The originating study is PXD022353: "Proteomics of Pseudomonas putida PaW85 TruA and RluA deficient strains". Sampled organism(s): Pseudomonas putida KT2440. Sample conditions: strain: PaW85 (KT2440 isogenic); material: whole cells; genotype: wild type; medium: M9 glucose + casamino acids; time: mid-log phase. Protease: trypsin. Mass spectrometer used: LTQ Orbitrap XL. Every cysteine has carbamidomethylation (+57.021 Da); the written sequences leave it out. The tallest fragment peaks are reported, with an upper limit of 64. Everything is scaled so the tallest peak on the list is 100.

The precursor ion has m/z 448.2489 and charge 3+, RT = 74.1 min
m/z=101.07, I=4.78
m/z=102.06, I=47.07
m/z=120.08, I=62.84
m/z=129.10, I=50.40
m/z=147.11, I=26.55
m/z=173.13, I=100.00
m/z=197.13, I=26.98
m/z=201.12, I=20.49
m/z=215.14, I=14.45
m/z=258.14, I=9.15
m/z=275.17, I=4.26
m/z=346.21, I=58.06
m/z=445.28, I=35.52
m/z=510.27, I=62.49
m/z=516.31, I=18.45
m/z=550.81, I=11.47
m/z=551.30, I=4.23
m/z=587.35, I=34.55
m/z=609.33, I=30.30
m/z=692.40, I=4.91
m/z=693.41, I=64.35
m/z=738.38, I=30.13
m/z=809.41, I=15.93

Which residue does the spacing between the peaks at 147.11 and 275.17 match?
For a gap of 128.06, the match is glutamine (Q), with residue mass 128.06.

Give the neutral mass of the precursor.
Computed: 1341.725 Da. Method: (m/z − 1.00728) × 3.

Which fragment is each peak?
  147.11 y1
  275.17 y2
  346.21 y3
  445.28 y4
  516.31 y5
  587.35 y6
  550.81 y10++
  129.10 y1-H2O
  258.14 y2-NH3
  510.27 b4-H2O
  609.33 b5-H2O
  738.38 b6-H2O
  809.41 b7-H2O
  102.06 a1
  215.14 a2
  101.07 Imm-Q

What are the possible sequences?
1) ELERVEAAVAQK: 0.99

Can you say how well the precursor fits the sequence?
-0.3 ppm, based on a calculated m/z of 448.2490.

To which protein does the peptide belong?
SsrA-binding protein (smpB, Q88DT6), residues 94 to 105.

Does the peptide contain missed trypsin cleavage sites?
Missed sites: 1, after R4.